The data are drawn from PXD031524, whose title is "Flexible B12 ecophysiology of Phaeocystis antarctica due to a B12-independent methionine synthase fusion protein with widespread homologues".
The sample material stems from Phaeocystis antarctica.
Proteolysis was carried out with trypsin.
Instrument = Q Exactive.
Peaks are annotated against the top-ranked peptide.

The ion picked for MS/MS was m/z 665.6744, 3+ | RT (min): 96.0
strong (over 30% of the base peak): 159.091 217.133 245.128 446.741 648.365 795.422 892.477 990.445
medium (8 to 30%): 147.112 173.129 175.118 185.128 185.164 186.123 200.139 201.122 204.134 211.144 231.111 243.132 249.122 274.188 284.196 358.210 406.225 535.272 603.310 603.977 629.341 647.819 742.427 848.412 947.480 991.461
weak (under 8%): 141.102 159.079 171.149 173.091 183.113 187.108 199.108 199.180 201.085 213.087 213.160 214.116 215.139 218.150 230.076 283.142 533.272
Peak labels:
y1: 147.11
y2: 218.15
y4: 406.23
y5: 535.27
y7: 795.42
y8: 892.48
y8 2+: 446.74
b2: 186.12
b5: 533.27
b9: 990.45
y2-H2O: 200.14
y2-NH3: 201.12
IP internal: 211.14
LE-CO internal: 215.14
PF-CO internal: 217.13
DN internal: 230.08
LE internal: 243.13
PF internal: 245.13
IPF internal: 358.21
Match: GKEFADNLDIPFLETSAK, near certain, 99%
Modifications: none; Calculated mass: 1993.9997 Da; Mass error: +0.9 ppm; Bonds covered: 9 of 17; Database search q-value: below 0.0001; Source protein: Uncharacterized protein (PANT1444_LOCUS11484, A0A7S0HMK3); Position in protein: 157-174; Order not fixed by the main ion series: G1-K2, E3-A5, D6-D9, F12-L13, T15-S16